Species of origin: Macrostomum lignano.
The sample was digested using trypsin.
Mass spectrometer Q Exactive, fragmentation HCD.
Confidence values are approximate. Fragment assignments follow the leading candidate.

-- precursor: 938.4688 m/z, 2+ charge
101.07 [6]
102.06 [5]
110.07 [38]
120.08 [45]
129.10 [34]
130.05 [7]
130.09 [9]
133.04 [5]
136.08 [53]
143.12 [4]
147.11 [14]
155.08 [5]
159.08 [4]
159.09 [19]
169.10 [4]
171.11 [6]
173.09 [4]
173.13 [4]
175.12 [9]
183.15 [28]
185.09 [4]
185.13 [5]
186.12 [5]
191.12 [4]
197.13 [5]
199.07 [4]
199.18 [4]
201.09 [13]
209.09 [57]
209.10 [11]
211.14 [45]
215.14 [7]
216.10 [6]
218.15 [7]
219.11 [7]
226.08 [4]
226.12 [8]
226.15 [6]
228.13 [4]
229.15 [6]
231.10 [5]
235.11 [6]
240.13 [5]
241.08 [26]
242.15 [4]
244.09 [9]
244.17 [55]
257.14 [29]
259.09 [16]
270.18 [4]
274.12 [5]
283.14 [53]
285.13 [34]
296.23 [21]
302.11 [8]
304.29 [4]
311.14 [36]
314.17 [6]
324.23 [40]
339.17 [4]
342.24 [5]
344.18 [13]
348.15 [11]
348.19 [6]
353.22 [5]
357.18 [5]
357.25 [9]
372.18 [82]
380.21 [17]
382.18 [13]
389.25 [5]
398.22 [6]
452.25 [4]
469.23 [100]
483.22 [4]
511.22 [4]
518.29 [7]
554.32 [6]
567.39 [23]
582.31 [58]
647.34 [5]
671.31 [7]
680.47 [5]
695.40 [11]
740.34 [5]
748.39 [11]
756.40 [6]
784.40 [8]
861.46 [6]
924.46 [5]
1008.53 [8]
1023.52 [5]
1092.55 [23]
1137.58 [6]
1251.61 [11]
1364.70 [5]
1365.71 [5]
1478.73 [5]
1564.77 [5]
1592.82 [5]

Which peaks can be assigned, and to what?
147.11 -> y1, 218.15 -> y2, 452.25 -> y4, 740.34 -> y6, 924.46 -> y8, 1092.55 -> y10, 1478.73 -> y14, 285.13 -> b2, 398.22 -> b3, 671.31 -> b6, 784.40 -> b7, 1023.52 -> b10, 129.10 -> y1-H2O, 130.09 -> y1-NH3, 348.19 -> y3-NH3, 380.21 -> b3-H2O, 257.14 -> a2, 756.40 -> a7, 101.07 -> imm(Q), 102.06 -> imm(E), 110.07 -> imm(H), 120.08 -> imm(F), 133.04 -> imm(C(cam))

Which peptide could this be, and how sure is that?
HFLSEGLPAALC(cam)QSFAK (probable, 90%)
Likely also present: YFAELNEFLTEENKK (2+, m/z 937.96): 311.14 -> b2, 382.18 -> b3, 389.25 -> y3, 511.22 -> b4, 518.29 -> y4, 647.34 -> y5, 748.39 -> y6, 861.46 -> y7, 1008.53 -> y8, 1137.58 -> y9, 1251.61 -> y10, 1364.70 -> y11